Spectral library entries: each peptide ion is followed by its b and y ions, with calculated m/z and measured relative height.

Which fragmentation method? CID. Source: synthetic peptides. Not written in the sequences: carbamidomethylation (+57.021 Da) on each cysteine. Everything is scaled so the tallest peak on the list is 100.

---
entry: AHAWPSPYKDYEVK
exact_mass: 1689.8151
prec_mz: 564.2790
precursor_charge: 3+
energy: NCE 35
mz_values: [209.10, 246.18, 280.14, 391.21, 466.22, 521.27, 538.29, 577.27, 613.31, 650.30, 653.31, 658.81, 706.35, 723.33, 741.87, 772.86, 781.41, 910.42, 944.47, 1041.53, 1225.61]
intensity_values: [19.0, 17.0, 10.0, 1.0, 8.0, 10.0, 8.0, 3.0, 16.0, 6.0, 5.0, 3.0, 29.0, 42.0, 100.0, 5.0, 4.0, 4.0, 2.0, 4.0, 3.0]
annotation: ["b(2)", "y(2)", "b(3)", "y(6)²⁺", "b(4)", "y(8)²⁺", "y(4)", "b(10)²⁺", "y(10)²⁺", "b(6)", "y(5)", "b(11)²⁺", "y(11)²⁺", "b(12)²⁺", "y(12)²⁺", "b(13)²⁺", "y(6)", "b(8)", "y(7)", "y(8)", "y(10)"]

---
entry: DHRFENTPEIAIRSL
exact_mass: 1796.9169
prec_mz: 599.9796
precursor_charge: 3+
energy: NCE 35
mz_values: [219.13, 253.09, 336.72, 343.16, 375.24, 400.18, 401.25, 409.19, 449.77, 450.70, 488.32, 499.23, 500.30, 556.26, 557.32, 559.36, 563.75, 620.29, 655.81, 672.44, 685.31, 695.37, 712.35, 773.42, 790.40, 799.35, 801.48, 833.92, 841.95, 898.54, 900.40, 999.58, 1126.49]
intensity_values: [2.0, 5.0, 2.0, 4.0, 10.0, 11.0, 4.0, 3.0, 100.0, 84.0, 35.0, 8.0, 12.0, 55.0, 3.0, 60.0, 39.0, 25.0, 26.0, 49.0, 7.0, 3.0, 9.0, 10.0, 12.0, 14.0, 20.0, 11.0, 2.0, 52.0, 46.0, 2.0, 3.0]
annotation: ["y(2)", "b(2)", "y(6)²⁺", "b(5)²⁺", "y(3)", "b(6)²⁺", "y(7)²⁺", "b(3)", "y(8)²⁺", "b(7)²⁺", "y(4)", "b(8)²⁺", "y(9)²⁺", "b(4)", "y(10)²⁺", "y(5)", "b(9)²⁺", "b(10)²⁺", "b(11)²⁺", "y(6)", "b(5)", "y(12)²⁺", "b(12)²⁺", "y(13)²⁺", "b(13)²⁺", "b(6)", "y(7)", "b(14)²⁺", "y(14)²⁺", "y(8)", "b(7)", "y(9)", "b(9)"]

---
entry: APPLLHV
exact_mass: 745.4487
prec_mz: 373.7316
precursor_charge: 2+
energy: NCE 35
mz_values: [169.10, 266.15, 289.69, 315.19, 338.21, 481.31, 578.37, 629.38]
intensity_values: [28.0, 2.0, 13.0, 5.0, 29.0, 2.0, 100.0, 1.0]
annotation: ["b(2)", "b(3)", "y(5)²⁺", "b(6)²⁺", "y(6)²⁺", "y(4)", "y(5)", "b(6)"]

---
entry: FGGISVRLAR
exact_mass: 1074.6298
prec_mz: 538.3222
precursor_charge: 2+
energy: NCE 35
mz_values: [175.12, 205.10, 246.16, 262.12, 307.71, 351.22, 359.24, 375.20, 407.77, 415.75, 436.28, 462.23, 464.79, 515.34, 614.41, 701.44, 717.40, 814.53, 830.49, 871.55, 901.53, 928.57]
intensity_values: [39.4, 27.9, 8.2, 63.9, 4.9, 8.2, 27.9, 8.2, 8.2, 6.6, 24.6, 4.9, 21.3, 16.4, 6.6, 19.7, 21.3, 3.3, 13.1, 1.6, 100.0, 3.3]
annotation: ["y(1)", "b(2)", "y(2)", "b(3)", "y(5)²⁺", "y(6)²⁺", "y(3)", "b(4)", "y(7)²⁺", "b(8)²⁺", "y(8)²⁺", "b(5)", "y(9)²⁺", "y(4)", "y(5)", "y(6)", "b(7)", "y(7)", "b(8)", "y(8)", "b(9)", "y(9)"]